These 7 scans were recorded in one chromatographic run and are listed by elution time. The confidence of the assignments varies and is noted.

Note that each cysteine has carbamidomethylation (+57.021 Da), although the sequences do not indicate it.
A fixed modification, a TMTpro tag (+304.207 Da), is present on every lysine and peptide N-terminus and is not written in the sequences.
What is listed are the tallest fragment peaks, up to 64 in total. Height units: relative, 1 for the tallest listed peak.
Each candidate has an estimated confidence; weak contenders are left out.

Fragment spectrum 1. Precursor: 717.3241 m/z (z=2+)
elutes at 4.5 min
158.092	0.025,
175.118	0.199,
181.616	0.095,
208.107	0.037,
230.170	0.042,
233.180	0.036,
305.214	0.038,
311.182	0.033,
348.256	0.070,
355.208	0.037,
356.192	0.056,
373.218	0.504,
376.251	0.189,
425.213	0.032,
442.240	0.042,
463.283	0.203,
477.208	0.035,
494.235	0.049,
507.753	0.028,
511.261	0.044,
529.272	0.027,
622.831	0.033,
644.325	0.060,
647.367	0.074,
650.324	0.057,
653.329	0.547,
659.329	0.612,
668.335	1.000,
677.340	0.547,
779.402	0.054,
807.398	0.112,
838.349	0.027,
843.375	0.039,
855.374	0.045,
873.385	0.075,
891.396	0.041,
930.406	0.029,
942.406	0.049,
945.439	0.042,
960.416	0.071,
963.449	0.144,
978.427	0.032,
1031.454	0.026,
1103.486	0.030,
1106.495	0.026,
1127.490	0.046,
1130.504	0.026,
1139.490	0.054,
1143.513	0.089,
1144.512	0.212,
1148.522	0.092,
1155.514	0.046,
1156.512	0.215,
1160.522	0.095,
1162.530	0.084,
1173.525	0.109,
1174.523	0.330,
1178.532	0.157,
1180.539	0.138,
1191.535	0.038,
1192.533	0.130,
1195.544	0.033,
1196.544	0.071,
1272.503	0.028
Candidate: ASPSCSS[Phospho]PTR (prob. 98%)
PTMs: phosphorylation on S7; Calculated monoisotopic mass: 1432.6342 Da; Explained intensity: 39%; Bonds covered: 6 of 9
Peak labels: 158.092 y(1)-NH3, 175.118 y(1), 305.214 whole tag, 348.256 a(1), 355.208 y(3)-H2O, 356.192 y(3)-NH3, 373.218 y(3), 376.251 b(1), 442.240 y(4)-H3PO4, 463.283 b(2), 529.272 y(5)-H3PO4, 647.367 b(4), 668.335 prec-H3PO4++, 779.402 a(5), 807.398 b(5), 873.385 y(8)-H3PO4, 960.416 y(9)-H3PO4, 963.449 b(7)-H3PO4

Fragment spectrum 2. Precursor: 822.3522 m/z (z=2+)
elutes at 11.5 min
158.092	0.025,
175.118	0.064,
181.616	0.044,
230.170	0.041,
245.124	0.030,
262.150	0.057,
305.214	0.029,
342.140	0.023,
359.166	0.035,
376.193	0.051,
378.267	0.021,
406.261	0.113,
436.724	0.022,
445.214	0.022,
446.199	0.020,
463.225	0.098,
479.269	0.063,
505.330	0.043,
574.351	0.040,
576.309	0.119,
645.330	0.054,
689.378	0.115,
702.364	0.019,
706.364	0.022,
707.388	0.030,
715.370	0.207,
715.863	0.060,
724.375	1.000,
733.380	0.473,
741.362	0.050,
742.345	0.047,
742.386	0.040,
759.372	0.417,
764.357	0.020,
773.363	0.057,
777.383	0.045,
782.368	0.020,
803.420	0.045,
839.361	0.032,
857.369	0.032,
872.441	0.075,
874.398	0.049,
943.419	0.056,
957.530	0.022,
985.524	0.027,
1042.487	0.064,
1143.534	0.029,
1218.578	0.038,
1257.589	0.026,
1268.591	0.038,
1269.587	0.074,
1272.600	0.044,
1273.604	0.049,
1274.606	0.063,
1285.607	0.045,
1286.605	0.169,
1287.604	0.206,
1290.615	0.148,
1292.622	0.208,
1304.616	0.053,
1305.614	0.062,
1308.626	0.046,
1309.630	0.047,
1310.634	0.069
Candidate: TVS[Phospho]DNS[Phospho]LSNSR (prob. 99%)
PTMs: phosphorylation on S3 and phosphorylation on S6; Calculated monoisotopic mass: 1642.6926 Da; Explained intensity: 28%; Bonds covered: 7 of 10
Peak labels: 158.092 y(1)-NH3, 175.118 y(1), 245.124 y(2)-NH3, 262.150 y(2), 305.214 whole tag, 359.166 y(3)-NH3, 376.193 y(3), 378.267 a(1), 406.261 b(1), 445.214 y(4)-H2O, 446.199 y(4)-NH3, 463.225 y(4), 505.330 b(2), 574.351 b(3)-H3PO4, 576.309 y(5), 645.330 y(6)-H3PO4, 689.378 b(4)-H3PO4, 759.372 y(7)-H3PO4, 773.363 prec-H3PO4++, 803.420 b(5)-H3PO4, 874.398 y(8)-H3PO4

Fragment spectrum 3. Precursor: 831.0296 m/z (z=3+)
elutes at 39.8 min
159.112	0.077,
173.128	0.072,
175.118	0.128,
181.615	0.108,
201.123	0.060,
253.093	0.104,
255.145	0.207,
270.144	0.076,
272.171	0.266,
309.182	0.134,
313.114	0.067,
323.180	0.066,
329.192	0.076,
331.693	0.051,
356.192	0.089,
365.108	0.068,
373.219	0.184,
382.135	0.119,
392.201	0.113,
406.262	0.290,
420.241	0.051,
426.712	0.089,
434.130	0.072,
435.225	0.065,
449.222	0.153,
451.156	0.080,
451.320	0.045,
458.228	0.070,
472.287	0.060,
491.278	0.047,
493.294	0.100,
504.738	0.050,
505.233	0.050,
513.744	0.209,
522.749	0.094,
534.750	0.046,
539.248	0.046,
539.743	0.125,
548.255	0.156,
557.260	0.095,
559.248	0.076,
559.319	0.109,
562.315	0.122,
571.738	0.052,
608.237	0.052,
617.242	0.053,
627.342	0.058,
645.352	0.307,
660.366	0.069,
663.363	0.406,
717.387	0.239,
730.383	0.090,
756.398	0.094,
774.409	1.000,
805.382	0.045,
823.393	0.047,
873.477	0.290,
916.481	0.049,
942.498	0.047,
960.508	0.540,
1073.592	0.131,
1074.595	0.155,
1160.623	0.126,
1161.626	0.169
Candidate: TSS[Phospho]TCS[Phospho]NESLSVGGTSVTPR (prob. 75%); alternatively TSST[Phospho]CS[Phospho]NESLSVGGTSVTPR (prob. 20%)
Peak labels for the leading candidate: 173.128 internal SL-CO, 175.118 y(1), 201.123 internal SL, 255.145 y(2)-NH3, 272.171 y(2), 356.192 y(3)-NH3, 373.219 y(3), 406.262 b(1), 472.287 y(4), 493.294 b(2), 559.319 y(5), 562.315 b(3)-H3PO4, 660.366 y(6), 663.363 b(4)-H3PO4, 717.387 y(7), 756.398 y(8)-H2O, 774.409 y(8), 823.393 b(5)-H3PO4, 873.477 y(9), 942.498 y(10)-H2O, 960.508 y(10), 1073.592 y(11), 1074.595 y(11) isotope, 1160.623 y(12), 1161.626 y(12) isotope

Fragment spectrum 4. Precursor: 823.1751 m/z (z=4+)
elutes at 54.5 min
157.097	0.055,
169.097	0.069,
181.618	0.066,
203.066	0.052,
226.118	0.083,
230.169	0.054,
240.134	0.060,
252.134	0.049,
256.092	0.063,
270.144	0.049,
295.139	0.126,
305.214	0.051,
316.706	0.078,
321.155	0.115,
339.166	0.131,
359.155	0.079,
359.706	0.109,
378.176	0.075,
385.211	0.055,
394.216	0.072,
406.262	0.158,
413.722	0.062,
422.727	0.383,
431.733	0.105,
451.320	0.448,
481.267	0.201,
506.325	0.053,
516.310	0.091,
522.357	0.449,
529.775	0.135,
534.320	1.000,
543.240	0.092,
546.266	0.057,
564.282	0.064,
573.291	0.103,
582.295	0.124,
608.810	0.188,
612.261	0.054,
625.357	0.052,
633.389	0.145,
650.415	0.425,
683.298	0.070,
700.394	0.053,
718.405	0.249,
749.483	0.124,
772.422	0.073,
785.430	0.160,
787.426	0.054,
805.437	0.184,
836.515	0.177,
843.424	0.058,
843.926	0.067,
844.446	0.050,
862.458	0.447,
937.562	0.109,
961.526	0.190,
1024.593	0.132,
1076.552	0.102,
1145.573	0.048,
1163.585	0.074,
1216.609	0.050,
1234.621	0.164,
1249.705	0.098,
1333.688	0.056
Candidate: TQPSSGVDSAVGTLPATS[Phospho]PQSTSVQAK (prob. 80%); alternatively TQPSSGVDSAVGTLPAT[Phospho]SPQSTSVQAK (prob. 10%)
Peak labels for the leading candidate: 157.097 internal GV, 169.097 internal PA, 203.066 internal DS, 226.118 internal QP, 252.134 internal PAT-H2O, 270.144 internal PAT, 305.214 whole tag, 359.155 internal SGVD, 406.262 b(1), 451.320 y(1), 506.325 a(2), 516.310 b(2)-H2O, 522.357 y(2), 534.320 b(2), 543.240 internal PSSGVD, 625.357 y(9)++, 633.389 y(3)-NH3, 650.415 y(3), 700.394 b(4)-H2O, 718.405 b(4), 749.483 y(4), 787.426 b(5)-H2O, 805.437 b(5), 836.515 y(5), 843.424 y(13)++, 843.926 y(13)++ isotope, 844.446 b(6)-H2O, 862.458 b(6), 937.562 y(6), 961.526 b(7), 1024.593 y(7), 1076.552 b(8), 1145.573 b(9)-H2O, 1163.585 b(9), 1216.609 b(10)-H2O, 1234.621 b(10), 1249.705 y(9), 1333.688 b(11)

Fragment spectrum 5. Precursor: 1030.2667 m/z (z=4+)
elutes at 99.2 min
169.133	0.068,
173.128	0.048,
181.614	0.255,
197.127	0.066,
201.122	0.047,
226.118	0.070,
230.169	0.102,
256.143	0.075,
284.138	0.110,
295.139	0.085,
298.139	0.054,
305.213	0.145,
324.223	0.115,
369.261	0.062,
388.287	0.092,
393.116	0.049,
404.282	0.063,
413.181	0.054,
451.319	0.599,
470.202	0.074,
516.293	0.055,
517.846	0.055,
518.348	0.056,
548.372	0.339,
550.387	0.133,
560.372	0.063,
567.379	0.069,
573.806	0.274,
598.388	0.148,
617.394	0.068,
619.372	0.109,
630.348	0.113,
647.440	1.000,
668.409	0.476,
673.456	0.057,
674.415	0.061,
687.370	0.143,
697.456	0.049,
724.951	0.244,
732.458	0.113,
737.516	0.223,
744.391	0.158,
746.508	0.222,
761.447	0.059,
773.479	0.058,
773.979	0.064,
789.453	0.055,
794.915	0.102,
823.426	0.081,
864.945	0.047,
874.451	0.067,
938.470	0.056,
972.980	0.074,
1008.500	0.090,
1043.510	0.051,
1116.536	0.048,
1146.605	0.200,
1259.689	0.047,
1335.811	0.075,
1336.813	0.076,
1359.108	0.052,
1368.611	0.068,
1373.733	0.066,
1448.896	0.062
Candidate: RAEQIEDINNTGTES[Phospho]ASEEGDDSLLITVVPVK (prob. 55%); alternatively RAEQIEDINNTGT[Phospho]ESASEEGDDSLLITVVPVK (prob. 35%)
Peak labels for the leading candidate: 169.133 internal VP-CO, 173.128 internal SL-CO, 197.127 internal VP, 201.122 internal SL, 305.213 whole tag, 324.223 y(3)++, 451.319 y(1), 516.293 b(6)++, 550.387 y(2), 573.806 b(7)++, 630.348 b(8)++, 647.440 y(3), 687.370 b(9)++, 744.391 b(10)++, 746.508 y(4), 789.453 b(4), 794.915 b(11)++, 823.426 b(12)++, 864.945 b(13)-H2O++, 938.470 b(14)++, 972.980 b(15)-H3PO4++, 1008.500 b(16)-H3PO4++, 1116.536 b(18)-H3PO4++, 1146.605 b(7), 1259.689 b(8), 1373.733 b(9)

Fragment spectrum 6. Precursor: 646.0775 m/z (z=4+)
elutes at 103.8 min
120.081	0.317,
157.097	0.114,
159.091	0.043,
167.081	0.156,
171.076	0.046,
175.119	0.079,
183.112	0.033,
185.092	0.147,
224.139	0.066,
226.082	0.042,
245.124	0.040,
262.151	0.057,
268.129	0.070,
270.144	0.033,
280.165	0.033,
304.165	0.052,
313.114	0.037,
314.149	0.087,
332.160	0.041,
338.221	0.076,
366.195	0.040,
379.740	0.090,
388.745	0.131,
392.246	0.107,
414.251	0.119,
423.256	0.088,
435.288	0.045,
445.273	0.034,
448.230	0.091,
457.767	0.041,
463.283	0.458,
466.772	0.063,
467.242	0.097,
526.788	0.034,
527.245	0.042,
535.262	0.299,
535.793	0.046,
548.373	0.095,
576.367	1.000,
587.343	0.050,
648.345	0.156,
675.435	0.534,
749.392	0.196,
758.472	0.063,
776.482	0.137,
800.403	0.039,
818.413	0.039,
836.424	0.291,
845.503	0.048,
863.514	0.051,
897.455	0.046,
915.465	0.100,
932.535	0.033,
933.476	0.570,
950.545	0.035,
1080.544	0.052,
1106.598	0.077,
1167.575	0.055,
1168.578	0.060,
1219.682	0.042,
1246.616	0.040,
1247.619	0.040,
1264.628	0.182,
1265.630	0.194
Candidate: SALVTSSS[Phospho]SLPSFPSTLSWSR (prob. 35%); alternatively SALVTSSSS[Phospho]LPSFPSTLSWSR (prob. 30%); alternatively SALVTSS[Phospho]SSLPSFPSTLSWSR (prob. 20%); alternatively SALVTS[Phospho]SSSLPSFPSTLSWSR (prob. 5%)
Peak labels for the leading candidate: 120.081 immonium F, 157.097 internal PS-CO, 159.091 immonium W, 167.081 internal PS-H2O, 175.119 y(1), 185.092 internal PS, 245.124 y(2)-NH3, 262.151 y(2), 314.149 internal PSF-H2O, 332.160 internal PSF, 366.195 y(6)-H2O++, 392.246 b(1), 435.288 a(2), 445.273 b(2)-H2O, 448.230 y(3), 463.283 b(2), 467.242 y(8)++, 535.262 y(4), 548.373 a(3), 576.367 b(3), 648.345 y(5), 675.435 b(4), 749.392 y(6), 758.472 b(5)-H2O, 776.482 b(5), 818.413 y(7)-H2O, 836.424 y(7), 845.503 b(6)-H2O, 863.514 b(6), 915.465 y(8)-H2O, 932.535 b(7)-H2O, 933.476 y(8), 950.545 b(7), 1080.544 y(9), 1106.598 b(9)-H3PO4, 1167.575 y(10), 1168.578 y(10) isotope, 1219.682 b(10)-H3PO4, 1246.616 y(11)-H2O, 1247.619 y(11)-H2O isotope, 1264.628 y(11), 1265.630 y(11) isotope

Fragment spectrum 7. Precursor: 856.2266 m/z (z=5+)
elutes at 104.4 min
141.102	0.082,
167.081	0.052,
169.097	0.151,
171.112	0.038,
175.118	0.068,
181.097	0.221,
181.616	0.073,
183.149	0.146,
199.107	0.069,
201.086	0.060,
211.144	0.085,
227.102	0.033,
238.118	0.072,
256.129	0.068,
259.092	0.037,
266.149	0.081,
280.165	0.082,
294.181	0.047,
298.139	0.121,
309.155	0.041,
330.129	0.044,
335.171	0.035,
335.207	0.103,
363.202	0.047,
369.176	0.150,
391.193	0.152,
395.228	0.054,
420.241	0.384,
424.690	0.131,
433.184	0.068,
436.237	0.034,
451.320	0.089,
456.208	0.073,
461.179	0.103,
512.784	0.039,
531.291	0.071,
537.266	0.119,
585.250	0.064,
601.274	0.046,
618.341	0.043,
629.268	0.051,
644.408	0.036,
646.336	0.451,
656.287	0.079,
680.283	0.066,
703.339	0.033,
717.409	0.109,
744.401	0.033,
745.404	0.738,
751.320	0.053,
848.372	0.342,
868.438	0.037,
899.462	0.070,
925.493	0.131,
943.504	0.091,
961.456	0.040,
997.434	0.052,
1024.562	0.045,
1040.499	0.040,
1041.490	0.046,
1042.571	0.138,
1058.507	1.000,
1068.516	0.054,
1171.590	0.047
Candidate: DPEVPTVPAEAPAPS[Phospho]PVPLTTPASAEEAIPLPASSDSER (prob. 45%); alternatively DPEVPTVPAEAPAPSPVPLTT[Phospho]PASAEEAIPLPASSDSER (prob. 25%); alternatively DPEVPTVPAEAPAPSPVPLTTPAS[Phospho]AEEAIPLPASSDSER (prob. 10%); alternatively DPEVPTVPAEAPAPSPVPLT[Phospho]TPASAEEAIPLPASSDSER (prob. 5%)
Peak labels for the leading candidate: 141.102 internal PA-CO, 169.097 internal PA, 171.112 internal PT-CO, 175.118 y(1), 181.097 internal PT-H2O, 183.149 internal PL-CO, 199.107 internal PT, 201.086 internal AE, 211.144 internal PL, 227.102 internal PE, 238.118 internal PAS-H2O, 256.129 internal PAS, 259.092 internal EE, 266.149 internal PAP, 294.181 internal PVP, 298.139 internal PAE, 330.129 internal AEE, 369.176 internal PAEA, 391.193 y(3), 395.228 internal PTVP, 420.241 b(1), 424.690 y(8)++, 456.208 internal PASAE, 461.179 internal PS[Phospho]PV, 537.266 internal PAEAPA, 585.250 internal PASAEE, 618.341 a(3), 629.268 internal PAPS[Phospho]PV, 646.336 b(3), 680.283 y(6), 717.409 a(4), 745.404 b(4), 751.320 y(7), 848.372 y(8), 925.493 b(6)-H2O, 943.504 b(6), 961.456 y(9), 1024.562 b(7)-H2O, 1040.499 y(10)-H2O, 1041.490 y(10)-NH3, 1042.571 b(7), 1058.507 y(10), 1171.590 y(11)

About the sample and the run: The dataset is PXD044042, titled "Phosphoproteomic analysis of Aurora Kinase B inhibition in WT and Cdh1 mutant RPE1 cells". Species of origin: Homo sapiens. Sample details: strain: RPE1; material: cells; tmt mix: wild type and Cdh1 mutant, barasertib and untreated. enzyme=trypsin. For these measurements the instrument was Orbitrap Eclipse and fragmentation was done by HCD.